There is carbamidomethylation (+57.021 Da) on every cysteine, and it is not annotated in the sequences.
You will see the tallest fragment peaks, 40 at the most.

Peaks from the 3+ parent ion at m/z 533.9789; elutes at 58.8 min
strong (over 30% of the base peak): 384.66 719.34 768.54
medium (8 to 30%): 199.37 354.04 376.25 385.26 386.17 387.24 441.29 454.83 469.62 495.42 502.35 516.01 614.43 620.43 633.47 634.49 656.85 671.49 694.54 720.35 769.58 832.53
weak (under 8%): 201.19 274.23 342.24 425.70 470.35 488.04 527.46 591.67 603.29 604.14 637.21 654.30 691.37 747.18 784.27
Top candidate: KFGSEAVIPGNIIVR
Confidence: almost certain, 99%
Modifications: none
Mass error: +0.3 ppm
Matched intensity: 62%
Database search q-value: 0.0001
Source protein: Large ribosomal subunit protein bL27 (rpmA, A9VYM7)
Protein's organism: Methylorubrum extorquens
What each peak is: y7 at 768.54; b7 at 719.34; y7 2+ at 384.66; b6 at 620.43; y6 at 671.49; y3 at 387.24; b7 isotope at 720.35; y7 isotope at 769.58; b8 at 832.53; y5 at 614.43; y8 2+ at 441.29; y12 2+ at 634.49; b6-NH3 at 603.29; y2 at 274.23

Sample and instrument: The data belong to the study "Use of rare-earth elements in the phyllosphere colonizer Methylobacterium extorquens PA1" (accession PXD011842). The biological material was derived from Methylorubrum extorquens PA1. Sample conditions: strain: PA1; material: bacterial cells; setting: in planta (Arabidopsis thaliana phyllosphere). For digestion, trypsin was used. Which instrument and fragmentation? Orbitrap Fusion and HCD. Fragment masses are of low resolution, good to about 0.5 m/z.